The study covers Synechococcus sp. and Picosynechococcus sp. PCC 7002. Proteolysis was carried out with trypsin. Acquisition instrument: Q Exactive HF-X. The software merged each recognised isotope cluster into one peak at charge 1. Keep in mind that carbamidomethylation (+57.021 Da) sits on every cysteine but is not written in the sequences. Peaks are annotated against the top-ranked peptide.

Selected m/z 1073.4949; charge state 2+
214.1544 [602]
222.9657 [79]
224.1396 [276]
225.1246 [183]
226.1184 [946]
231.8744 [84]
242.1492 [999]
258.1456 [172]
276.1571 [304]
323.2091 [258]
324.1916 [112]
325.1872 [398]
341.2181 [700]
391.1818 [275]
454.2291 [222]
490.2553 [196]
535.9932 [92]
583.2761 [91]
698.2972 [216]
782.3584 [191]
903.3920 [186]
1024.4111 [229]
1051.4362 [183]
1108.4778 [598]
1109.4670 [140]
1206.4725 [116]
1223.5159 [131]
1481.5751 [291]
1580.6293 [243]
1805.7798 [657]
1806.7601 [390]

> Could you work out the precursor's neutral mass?
By the relation M = (m/z − 1.00728) × 2, M is 2144.975 Da.

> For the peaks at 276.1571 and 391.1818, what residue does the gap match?
That is a gap of 115.0247, so it matches aspartate (D) (residue mass 115.0269).

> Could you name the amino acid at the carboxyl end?
The residue is lysine (K).

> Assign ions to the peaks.
  214.1544 a2
  224.1396 b2-H2O
  225.1246 b2-NH3
  226.1184 internal PQ
  242.1492 b2
  258.1456 y2-H2O
  276.1571 y2
  323.2091 b3-H2O
  324.1916 b3-NH3
  325.1872 internal VPQ
  341.2181 b3
  391.1818 y3
  454.2291 internal PQVE
  490.2553 y4
  583.2761 internal PQVEE
  698.2972 internal PQVEED
  782.3584 y6
  903.3920 y16++
  1108.4778 y10
  1206.4725 y11-NH3
  1223.5159 y11
  1481.5751 y13
  1580.6293 y14
  1805.7798 y16

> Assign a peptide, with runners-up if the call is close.
QLVPQVEEDGPGDYEVDEK
Estimated probability: 0.99

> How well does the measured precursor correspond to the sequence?
A theoretical m/z of 1073.4948 puts the error at +0.1 ppm.

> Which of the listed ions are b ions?
b2 and b3.

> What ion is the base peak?
The ion b2 gives the peak at m/z 242.1492; it corresponds to the first 2 residues (QL), charge 1+.